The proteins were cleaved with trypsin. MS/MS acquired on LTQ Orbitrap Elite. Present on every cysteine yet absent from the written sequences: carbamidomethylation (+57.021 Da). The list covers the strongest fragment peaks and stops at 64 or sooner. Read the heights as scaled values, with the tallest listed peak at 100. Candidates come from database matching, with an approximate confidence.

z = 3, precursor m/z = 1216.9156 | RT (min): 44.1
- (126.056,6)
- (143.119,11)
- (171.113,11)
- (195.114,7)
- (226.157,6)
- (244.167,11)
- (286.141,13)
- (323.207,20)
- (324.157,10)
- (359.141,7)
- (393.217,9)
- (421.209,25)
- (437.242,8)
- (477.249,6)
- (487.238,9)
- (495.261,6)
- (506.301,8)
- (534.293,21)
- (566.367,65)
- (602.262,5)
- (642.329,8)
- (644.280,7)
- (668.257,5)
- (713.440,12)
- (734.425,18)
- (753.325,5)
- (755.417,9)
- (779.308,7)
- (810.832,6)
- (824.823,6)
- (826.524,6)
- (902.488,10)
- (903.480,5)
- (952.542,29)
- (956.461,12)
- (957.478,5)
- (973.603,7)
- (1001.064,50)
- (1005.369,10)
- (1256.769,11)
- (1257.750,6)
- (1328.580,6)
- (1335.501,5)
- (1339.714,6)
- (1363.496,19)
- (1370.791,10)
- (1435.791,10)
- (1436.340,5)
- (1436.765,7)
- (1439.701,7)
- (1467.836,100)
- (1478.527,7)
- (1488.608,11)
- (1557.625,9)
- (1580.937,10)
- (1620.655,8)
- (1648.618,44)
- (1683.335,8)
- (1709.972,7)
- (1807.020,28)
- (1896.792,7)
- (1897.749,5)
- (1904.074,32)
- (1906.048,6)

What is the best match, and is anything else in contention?
  AVDPTCKPSPCDCCPPPELPGGPSVFIFPPKPK | very strong

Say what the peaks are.
244.17 -> y2, 566.37 -> y5, 713.44 -> y6, 826.52 -> y7, 973.60 -> y8, 1256.77 -> y11, 1370.79 -> y13, 1467.84 -> y14, 734.43 -> y14^2, 1580.94 -> y15, 1709.97 -> y16, 1807.02 -> y17, 1904.07 -> y18, 952.54 -> y18^2, 1001.06 -> y19^2, 171.11 -> b2, 286.14 -> b3, 644.28 -> b6, 956.46 -> b9, 1328.58 -> b12, 1488.61 -> b13, 1648.62 -> b14, 824.82 -> b14^2, 226.16 -> y2-H2O, 143.12 -> a2, 195.11 -> internal-PP, 323.21 -> internal-PPK, 324.16 -> internal-PPE, 359.14 -> internal-PTC, 421.21 -> internal-PPPE, 437.24 -> internal-PPEL, 487.24 -> internal-PTCK, 495.26 -> internal-PGGPSV, 534.29 -> internal-PPPEL